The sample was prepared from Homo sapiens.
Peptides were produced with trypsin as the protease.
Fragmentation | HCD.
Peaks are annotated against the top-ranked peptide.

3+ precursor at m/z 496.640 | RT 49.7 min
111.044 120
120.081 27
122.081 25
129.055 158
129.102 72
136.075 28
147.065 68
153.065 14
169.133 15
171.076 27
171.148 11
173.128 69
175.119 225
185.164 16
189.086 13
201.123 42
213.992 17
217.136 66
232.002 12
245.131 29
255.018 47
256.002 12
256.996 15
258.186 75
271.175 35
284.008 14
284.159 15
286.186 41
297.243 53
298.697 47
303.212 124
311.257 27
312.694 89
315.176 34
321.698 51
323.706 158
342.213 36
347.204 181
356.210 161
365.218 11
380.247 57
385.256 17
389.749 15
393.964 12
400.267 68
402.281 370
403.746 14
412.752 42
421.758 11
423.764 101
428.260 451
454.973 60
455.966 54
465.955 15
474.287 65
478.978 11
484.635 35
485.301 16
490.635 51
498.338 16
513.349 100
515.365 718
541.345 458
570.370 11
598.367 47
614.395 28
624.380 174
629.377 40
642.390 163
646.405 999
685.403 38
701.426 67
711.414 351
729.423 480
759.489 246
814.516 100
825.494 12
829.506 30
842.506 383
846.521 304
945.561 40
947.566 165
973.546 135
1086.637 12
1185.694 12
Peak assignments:
  175.12 y1 +R
  303.21 y2 +K
  402.28 y3 +V
  515.37 y4 +L
  258.19 y4++
  646.41 y5 +M
  323.71 y5++
  759.49 y6 +L
  380.25 y6++
  846.52 y7 +S
  423.76 y7++
  947.57 y8 +T
  474.29 y8++
  315.18 b3 +RAS
  428.26 b4 +L
  541.35 b5 +L
  271.18 b5++
  642.39 b6 +T
  321.70 b6++
  729.42 b7 +S
  365.22 b7++
  842.51 b8 +L
  421.76 b8++
  973.55 b9 +M
  1086.64 b10 +L
  1185.69 b11 +V
  286.19 y2-NH3
  385.26 y3-NH3
  498.34 y4-NH3
  629.38 y5-NH3
  624.38 b6-H2O
  312.69 b6-H2O++
  711.41 b7-H2O
  356.21 b7-H2O++
  412.75 b8-H2O++
  400.27 a4
  513.35 a5
  614.40 a6
  701.43 a7
  814.52 a8
  490.64 precursor-H2O+++
  171.08 int(TS-H2O)
  173.13 int(SL-CO)
  189.09 int(TS)
  201.12 int(SL)
  217.14 int(LM-CO)
  245.13 int(LM)
Rank 1: RASLLTSLMLVKR
Confidence: very high, 99%
Mods: none
Bonds covered: 10 of 12
Measured neutral mass: 1486.898 Da
Order taken from the database: R1-S3